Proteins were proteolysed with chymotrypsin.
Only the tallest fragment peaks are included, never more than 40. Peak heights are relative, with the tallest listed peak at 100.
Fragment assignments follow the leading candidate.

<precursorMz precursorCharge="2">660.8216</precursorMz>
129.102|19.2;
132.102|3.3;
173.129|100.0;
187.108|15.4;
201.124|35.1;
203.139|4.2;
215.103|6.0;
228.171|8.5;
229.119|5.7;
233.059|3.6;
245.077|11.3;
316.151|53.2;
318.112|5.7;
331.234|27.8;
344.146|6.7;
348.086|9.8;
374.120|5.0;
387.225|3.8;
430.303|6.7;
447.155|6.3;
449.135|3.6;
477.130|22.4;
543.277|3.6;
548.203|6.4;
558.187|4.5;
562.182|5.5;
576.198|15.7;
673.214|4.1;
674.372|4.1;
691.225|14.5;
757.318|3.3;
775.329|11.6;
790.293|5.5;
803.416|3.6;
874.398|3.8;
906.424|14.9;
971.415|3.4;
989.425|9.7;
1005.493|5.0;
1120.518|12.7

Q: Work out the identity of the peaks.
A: y1 (132.10), y2 (203.14), y3 (331.23), y4 (430.30), y6 (674.37), y7 (803.42), y8 (906.42), y9 (1005.49), y10 (1120.52), b2 (201.12), b3 (316.15), a2 (173.13), internal-DV-CO (187.11), internal-DV (215.10), internal-VK (228.17), internal-LD (229.12), internal-CE (233.06), internal-ED (245.08), internal-DVC (318.11), internal-DEV (344.15), internal-CED (348.09), internal-EDE (374.12), internal-DVCE (447.16), internal-CEDE (477.13)

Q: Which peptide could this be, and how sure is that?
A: SLDVCEDEVKAL (secure, 99%)

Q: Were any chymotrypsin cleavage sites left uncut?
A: Missed cleavages: 1; C-terminal to L2.

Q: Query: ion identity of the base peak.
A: It is a2 at m/z 173.129: the first 2 residues (SL), charge 1+, minus CO.